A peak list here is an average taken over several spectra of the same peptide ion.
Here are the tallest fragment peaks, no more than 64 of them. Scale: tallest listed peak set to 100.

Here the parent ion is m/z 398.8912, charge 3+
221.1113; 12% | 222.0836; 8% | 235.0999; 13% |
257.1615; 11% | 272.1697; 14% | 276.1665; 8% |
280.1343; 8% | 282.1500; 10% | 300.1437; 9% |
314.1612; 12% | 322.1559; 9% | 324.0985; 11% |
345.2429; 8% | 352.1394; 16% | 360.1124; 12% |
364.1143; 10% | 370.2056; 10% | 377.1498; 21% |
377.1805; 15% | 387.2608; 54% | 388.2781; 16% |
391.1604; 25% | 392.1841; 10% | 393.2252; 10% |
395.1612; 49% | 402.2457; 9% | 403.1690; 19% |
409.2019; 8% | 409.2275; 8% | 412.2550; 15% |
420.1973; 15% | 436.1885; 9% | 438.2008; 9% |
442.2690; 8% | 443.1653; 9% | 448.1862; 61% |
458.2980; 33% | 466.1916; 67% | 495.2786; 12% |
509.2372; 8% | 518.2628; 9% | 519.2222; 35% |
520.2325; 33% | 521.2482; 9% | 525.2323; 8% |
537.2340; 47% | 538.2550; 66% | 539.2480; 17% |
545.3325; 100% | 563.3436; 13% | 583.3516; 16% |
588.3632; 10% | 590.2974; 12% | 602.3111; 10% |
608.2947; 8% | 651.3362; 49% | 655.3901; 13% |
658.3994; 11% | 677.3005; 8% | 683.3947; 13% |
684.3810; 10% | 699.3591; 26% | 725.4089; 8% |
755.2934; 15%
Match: EQHAAISALVR
Probability correct: 0.99
Order taken from the database: E1-H3, L9-R11
Peaks accounted for:
221.1113; 12% ? | 222.0836; 8% ? | 235.0999; 13% ? |
257.1615; 11% y2-17 | 272.1697; 14% ? | 276.1665; 8% ? |
280.1343; 8% internal-HAA | 282.1500; 10% ? | 300.1437; 9% ? |
314.1612; 12% ? | 322.1559; 9% ? | 324.0985; 11% ? |
345.2429; 8% ? | 352.1394; 16% ? | 360.1124; 12% ? |
364.1143; 10% ? | 370.2056; 10% ? | 377.1498; 21% b3-18 |
377.1805; 15% ? | 387.2608; 54% y3 | 388.2781; 16% ? |
391.1604; 25% ? | 392.1841; 10% ? | 393.2252; 10% precursor-17^3 |
395.1612; 49% b3 | 402.2457; 9% ? | 403.1690; 19% ? |
409.2019; 8% ? | 409.2275; 8% ? | 412.2550; 15% ? |
420.1973; 15% ? | 436.1885; 9% ? | 438.2008; 9% a4 |
442.2690; 8% ? | 443.1653; 9% ? | 448.1862; 61% b4-18 |
458.2980; 33% y4 | 466.1916; 67% b4 | 495.2786; 12% ? |
509.2372; 8% a5 | 518.2628; 9% ? | 519.2222; 35% b5-18 |
520.2325; 33% ? | 521.2482; 9% ? | 525.2323; 8% ? |
537.2340; 47% b5 | 538.2550; 66% ? | 539.2480; 17% ? |
545.3325; 100% y5 | 563.3436; 13% ? | 583.3516; 16% ? |
588.3632; 10% ? | 590.2974; 12% ? | 602.3111; 10% ? |
608.2947; 8% ? | 651.3362; 49% ? | 655.3901; 13% ? |
658.3994; 11% y6 | 677.3005; 8% ? | 683.3947; 13% ? |
684.3810; 10% ? | 699.3591; 26% ? | 725.4089; 8% ? |
755.2934; 15% ?

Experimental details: The sample analysed here came from Zea mays. The spectra were recorded with CID fragmentation.